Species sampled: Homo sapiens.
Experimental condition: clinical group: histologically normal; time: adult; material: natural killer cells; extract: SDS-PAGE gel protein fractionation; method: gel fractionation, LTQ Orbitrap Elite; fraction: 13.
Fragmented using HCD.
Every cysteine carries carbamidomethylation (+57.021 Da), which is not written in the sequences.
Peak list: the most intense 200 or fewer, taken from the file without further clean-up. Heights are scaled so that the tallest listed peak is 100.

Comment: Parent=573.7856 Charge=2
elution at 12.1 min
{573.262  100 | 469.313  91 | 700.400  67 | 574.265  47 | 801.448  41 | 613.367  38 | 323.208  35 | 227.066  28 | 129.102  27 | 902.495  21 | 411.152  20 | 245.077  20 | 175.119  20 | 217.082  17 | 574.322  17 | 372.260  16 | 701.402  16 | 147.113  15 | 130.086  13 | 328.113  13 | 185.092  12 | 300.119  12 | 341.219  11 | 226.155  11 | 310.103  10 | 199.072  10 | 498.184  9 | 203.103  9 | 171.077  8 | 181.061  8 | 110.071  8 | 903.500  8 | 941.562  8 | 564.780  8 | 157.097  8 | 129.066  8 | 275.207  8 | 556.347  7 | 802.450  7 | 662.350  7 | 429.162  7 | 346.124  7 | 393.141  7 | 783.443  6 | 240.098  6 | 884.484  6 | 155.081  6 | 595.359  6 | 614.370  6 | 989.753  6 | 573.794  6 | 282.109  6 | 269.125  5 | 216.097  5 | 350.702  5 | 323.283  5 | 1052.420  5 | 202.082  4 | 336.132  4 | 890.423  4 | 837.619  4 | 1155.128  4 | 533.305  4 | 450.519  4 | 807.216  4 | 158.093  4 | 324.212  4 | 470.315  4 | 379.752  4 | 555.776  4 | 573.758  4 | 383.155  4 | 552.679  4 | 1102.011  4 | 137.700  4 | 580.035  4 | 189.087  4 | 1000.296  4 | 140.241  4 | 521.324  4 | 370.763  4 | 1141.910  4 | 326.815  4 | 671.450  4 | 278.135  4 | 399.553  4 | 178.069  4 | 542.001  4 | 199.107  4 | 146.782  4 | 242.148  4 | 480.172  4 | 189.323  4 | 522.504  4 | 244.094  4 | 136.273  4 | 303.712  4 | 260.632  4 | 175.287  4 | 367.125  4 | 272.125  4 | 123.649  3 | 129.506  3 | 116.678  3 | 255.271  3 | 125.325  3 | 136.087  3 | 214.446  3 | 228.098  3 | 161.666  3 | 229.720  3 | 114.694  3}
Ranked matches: {"EDTTSGSPPKK": 0.99}
Mods: none; Monoisotopic mass: 1145.5564 Da; Error: +0.2 ppm; Matched intensity: 52%; Bond coverage: 9 of 10; Taxon: Homo sapiens
Fragment annotation: 469.313 is y4+, 700.400 is y7+, 801.448 is y8+, 613.367 is y6+, 323.208 is int. PPK, 227.066 is b2-H2O+, 129.102 is y1-H2O+, 902.495 is y9+, 245.077 is b2+, 217.082 is a2+, 372.260 is y3+, 701.402 is y7+ iso1, 147.113 is y1+, 130.086 is y1-NH3+, 328.113 is b3-H2O+, 185.092 is int. SP, 226.155 is int. PK, 203.103 is int. TT, 171.077 is int. TS-H2O, 903.500 is y9+ iso1, 564.780 is prec-H2O++, 157.097 is int. SP-CO, 275.207 is y2+, 556.347 is y5+, 802.450 is y8+ iso1, 429.162 is b4-H2O+, 346.124 is b3+, 783.443 is y8-H2O+, 884.484 is y9-H2O+, 595.359 is y6-H2O+, 614.370 is y6+ iso1, 350.702 is y7++, 324.212 is int. PPK iso1, 470.315 is y4+ iso1, 189.087 is int. TS